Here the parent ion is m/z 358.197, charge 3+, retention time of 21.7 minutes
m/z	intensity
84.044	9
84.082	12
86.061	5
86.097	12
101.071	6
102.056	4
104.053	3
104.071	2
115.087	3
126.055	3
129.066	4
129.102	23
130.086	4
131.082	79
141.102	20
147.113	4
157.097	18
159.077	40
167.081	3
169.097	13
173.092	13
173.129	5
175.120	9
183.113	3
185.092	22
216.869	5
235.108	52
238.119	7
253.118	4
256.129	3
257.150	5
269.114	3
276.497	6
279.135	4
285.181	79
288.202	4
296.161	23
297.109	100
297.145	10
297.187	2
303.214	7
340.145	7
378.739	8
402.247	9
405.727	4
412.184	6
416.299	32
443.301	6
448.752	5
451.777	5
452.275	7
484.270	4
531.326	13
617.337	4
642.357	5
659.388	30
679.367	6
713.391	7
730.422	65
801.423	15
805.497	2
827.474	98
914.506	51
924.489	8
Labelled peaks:
288.202: y2
416.299: y3
531.326: y4
659.388: y5
730.422: y6
827.474: y7
276.497: y7^3
914.506: y8
159.077: b2
642.357: y5-NH3
713.391: y6-NH3
405.727: y7-NH3^2
448.752: y8-H2O^2
484.270: y9-H2O^2
131.082: a2
141.102: int(PA-CO)
157.097: int(SP-CO)
167.081: int(SP-H2O)
169.097: int(PA)
185.092: int(SP)
238.119: int(ASP-H2O)
256.129: int(ASP)
412.184: int(PAQD)
84.044: imm Q-NH3
84.082: imm K-NH3
86.097: imm L/I
101.071: imm Q
Likeliest peptide: SASPAQDKRL, probability 0.99
PTMs: none
Cleavages seen: 7 of 9
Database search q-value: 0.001
Protein match: Enhancer of filamentation 1 (NEDD9, Q14511)
Protein's organism: Homo sapiens
Observed mass: 1071.569 Da
Order not fixed by the main ion series: S1-A2, R9-L10

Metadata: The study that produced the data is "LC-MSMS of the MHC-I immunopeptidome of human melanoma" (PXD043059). Taxonomy: Homo sapiens. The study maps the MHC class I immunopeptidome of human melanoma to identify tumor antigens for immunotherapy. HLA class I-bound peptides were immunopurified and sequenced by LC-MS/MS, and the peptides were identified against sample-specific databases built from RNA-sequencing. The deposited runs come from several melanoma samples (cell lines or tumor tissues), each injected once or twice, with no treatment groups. The sample: extract: MHC class I immunoprecipitated peptides. Take into account that no protease digestion was applied to these peptides. MS used: orbitrap.